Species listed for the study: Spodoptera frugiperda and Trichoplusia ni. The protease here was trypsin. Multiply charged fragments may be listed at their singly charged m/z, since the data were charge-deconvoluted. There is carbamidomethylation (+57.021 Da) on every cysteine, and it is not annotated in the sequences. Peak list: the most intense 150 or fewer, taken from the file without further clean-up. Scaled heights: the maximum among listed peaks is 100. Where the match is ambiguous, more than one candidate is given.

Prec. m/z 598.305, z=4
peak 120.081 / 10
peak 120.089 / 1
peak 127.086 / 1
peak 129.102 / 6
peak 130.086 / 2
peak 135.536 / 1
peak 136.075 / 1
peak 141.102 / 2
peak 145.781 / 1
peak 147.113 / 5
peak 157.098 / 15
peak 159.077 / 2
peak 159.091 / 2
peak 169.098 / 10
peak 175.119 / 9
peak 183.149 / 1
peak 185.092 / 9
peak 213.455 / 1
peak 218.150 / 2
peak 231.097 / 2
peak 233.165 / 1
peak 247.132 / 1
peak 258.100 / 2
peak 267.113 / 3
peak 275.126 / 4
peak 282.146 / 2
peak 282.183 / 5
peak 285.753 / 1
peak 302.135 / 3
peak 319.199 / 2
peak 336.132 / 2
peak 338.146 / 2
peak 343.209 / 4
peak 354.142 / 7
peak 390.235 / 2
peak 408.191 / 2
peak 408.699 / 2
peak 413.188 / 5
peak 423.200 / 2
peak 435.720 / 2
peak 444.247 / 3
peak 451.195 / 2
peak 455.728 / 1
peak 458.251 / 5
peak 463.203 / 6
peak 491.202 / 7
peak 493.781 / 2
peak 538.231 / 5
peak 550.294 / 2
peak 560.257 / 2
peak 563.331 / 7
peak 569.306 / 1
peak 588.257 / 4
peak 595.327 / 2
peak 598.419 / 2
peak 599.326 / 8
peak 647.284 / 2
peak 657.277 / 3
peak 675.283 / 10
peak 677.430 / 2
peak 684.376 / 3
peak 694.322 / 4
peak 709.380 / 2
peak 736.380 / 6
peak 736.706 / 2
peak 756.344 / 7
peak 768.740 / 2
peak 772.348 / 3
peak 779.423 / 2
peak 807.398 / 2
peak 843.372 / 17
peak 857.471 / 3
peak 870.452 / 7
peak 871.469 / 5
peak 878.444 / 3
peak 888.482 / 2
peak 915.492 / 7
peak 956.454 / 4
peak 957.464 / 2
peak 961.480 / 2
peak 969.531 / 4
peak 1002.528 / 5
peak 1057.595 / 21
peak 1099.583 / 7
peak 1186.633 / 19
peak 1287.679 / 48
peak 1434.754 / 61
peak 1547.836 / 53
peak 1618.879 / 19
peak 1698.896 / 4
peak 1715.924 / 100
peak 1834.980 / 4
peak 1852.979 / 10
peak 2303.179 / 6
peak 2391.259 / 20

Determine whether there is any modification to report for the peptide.
No modifications to list.

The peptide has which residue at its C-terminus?
Arginine, R.

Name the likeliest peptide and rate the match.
{"SPSEHHPALFTEAVWTTRPAR": 0.99}

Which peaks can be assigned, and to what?
| m/z | ion |
|---|---|
| 120.08 | immonium F |
| 141.10 | internal PA-CO |
| 157.10 | a(2) |
| 159.09 | immonium W |
| 169.10 | internal PA |
| 175.12 | y(1) |
| 185.09 | b(2) |
| 231.10 | internal TE |
| 247.13 | internal HH-CO |
| 275.13 | internal HH |
| 282.18 | internal PAL |
| 302.14 | internal TEA |
| 336.13 | internal SEH-H2O |
| 338.15 | b(6)++ |
| 343.21 | y(3) |
| 354.14 | internal SEH |
| 413.19 | b(8)-H2O++ |
| 444.25 | y(7)++ |
| 451.20 | internal PSEH |
| 491.20 | internal SEHH |
| 493.78 | y(8)++ |
| 538.23 | b(5) |
| 588.26 | internal PSEHH |
| 657.28 | b(6)-H2O |
| 675.28 | b(6) |
| 684.38 | y(6)-NH3 |
| 772.35 | b(7) |
| 843.37 | b(8) |
| 870.45 | y(7)-NH3 |
| 956.45 | b(9) |
| 957.46 | b(9) M+1 |
| 969.53 | y(8)-NH3 |
| 1057.60 | y(9) |
| 1186.63 | y(10) |
| 1287.68 | y(11) |
| 1434.75 | y(12) |
| 1547.84 | y(13) |
| 1618.88 | y(14) |
| 1698.90 | y(15)-NH3 |
| 1715.92 | y(15) |
| 1834.98 | y(16)-H2O |
| 1852.98 | y(16) |
| 2303.18 | y(20) |